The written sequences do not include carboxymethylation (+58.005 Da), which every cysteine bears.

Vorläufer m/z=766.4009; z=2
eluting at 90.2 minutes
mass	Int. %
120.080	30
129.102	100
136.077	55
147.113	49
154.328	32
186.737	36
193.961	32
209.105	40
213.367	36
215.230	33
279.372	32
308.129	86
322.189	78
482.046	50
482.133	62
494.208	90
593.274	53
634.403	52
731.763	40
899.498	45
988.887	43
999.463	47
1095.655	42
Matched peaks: y1 +K 147.113, y2 +C 308.129, y3 +W 494.208, y4 +V 593.274, y1-H2O 129.102, b3-H2O 322.189
Proposed peptides:
1. KPNASQSLLVWCK 90%
Chemical formula: C68H110N18O20S
Calculated monoisotopic mass: 1530.7864 Da
Error: +0.5 ppm
Bond coverage: 4 of 12
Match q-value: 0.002
From protein: EH domain-binding protein 1 (EHBP1, Q8NDI1)
Position in protein: 442-454
Species: Homo sapiens

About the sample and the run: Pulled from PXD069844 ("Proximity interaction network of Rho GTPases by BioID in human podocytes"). Derived from Homo sapiens. Sample details: material: immortalized podocytes, streptavidin pulldown; treatment: BioID bait Rac1; genotype: wild type. Digestion protease: trypsin. The data come from Orbitrap Fusion.